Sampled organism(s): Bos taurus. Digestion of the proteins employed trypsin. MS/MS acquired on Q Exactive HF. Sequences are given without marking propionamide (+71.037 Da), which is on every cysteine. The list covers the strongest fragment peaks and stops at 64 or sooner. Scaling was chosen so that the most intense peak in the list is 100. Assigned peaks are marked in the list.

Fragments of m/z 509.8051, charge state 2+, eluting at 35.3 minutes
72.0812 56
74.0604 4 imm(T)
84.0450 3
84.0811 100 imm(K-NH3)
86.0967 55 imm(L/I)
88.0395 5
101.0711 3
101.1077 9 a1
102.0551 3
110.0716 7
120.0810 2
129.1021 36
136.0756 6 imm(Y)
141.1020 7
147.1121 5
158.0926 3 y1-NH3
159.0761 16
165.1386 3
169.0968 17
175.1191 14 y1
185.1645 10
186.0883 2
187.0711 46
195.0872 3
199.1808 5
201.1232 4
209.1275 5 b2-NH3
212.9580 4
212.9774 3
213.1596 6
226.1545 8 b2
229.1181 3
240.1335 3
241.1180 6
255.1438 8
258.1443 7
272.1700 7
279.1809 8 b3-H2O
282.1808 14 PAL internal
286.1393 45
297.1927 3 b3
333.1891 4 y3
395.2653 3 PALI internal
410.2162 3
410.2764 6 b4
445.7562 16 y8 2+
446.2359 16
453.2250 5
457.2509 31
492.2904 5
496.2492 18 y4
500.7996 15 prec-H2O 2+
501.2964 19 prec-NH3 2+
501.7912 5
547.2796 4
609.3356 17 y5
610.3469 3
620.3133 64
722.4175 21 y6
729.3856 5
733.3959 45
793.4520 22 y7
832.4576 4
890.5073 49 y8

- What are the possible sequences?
  KPALIYGTR, probability 99%